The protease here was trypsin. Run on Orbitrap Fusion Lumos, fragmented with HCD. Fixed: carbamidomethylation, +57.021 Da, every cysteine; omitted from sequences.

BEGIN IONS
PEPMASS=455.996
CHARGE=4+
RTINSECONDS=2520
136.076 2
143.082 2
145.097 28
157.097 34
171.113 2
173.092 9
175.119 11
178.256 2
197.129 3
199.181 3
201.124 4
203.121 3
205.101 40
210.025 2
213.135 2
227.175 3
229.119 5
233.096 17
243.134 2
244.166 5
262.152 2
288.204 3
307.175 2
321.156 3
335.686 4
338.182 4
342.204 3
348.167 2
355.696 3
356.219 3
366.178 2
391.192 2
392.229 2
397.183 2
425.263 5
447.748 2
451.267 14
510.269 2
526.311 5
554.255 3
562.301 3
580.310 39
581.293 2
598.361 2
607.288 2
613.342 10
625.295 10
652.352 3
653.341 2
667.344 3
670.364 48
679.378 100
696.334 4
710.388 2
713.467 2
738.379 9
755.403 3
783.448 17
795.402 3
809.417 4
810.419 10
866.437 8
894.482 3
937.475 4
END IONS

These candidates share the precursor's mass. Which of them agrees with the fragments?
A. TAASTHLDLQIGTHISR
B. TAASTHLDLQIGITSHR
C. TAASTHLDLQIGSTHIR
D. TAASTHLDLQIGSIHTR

Answer: C, TAASTHLDLQIGSTHIR. Ion matches (b and y): 10 for A, 10 for B, 13 for C and 10 for D.

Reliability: 99%
Fragment assignments: 145.097: a(2); 173.092: b(2); 175.119: y(1); 213.135: y(3) 2+; 288.204: y(2); 307.175: y(5) 2+; 335.686: y(6) 2+; 342.204: y(9) 3+; 366.178: internal HLD; 392.229: y(7) 2+; 397.183: internal ASTH; 425.263: y(3); 447.748: y(8)-NH3 2+; 526.311: y(4); 613.342: y(5); 652.352: y(6)-H2O; 653.341: y(6)-NH3; 670.364: y(6); 783.448: y(7); 894.482: y(8)-NH3